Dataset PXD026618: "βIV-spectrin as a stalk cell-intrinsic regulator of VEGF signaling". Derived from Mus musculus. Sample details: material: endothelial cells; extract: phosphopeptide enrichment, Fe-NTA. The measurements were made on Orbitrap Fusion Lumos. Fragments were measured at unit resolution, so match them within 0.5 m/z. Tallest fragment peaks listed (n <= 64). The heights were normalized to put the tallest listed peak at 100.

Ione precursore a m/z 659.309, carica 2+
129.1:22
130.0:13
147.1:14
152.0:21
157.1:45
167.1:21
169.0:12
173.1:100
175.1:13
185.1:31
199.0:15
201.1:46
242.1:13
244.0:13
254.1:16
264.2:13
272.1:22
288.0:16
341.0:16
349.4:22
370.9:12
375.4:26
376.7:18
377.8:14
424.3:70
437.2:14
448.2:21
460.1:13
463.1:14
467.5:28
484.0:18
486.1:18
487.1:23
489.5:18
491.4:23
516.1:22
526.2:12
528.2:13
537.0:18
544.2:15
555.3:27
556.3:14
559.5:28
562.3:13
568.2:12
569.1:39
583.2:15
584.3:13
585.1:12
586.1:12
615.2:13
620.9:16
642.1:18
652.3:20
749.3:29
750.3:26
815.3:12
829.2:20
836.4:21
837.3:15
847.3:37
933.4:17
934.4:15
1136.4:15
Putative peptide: EAAQTAPS[+79.9663]PVPK[+42.0106] (possible); EAAQT[+79.9663]APSPVPK[+42.0106] (unlikely)
The fragments leave the site open.
Matched peaks under the best match: 173.1 a2, 201.1 b2, 244.0 a3, 254.1 b3-H2O, 272.1 b3, 555.3 b6-NH3, 559.5 y10++, 652.3 b7-NH3, 836.4 b8, 837.3 b8 isotope, 933.4 b9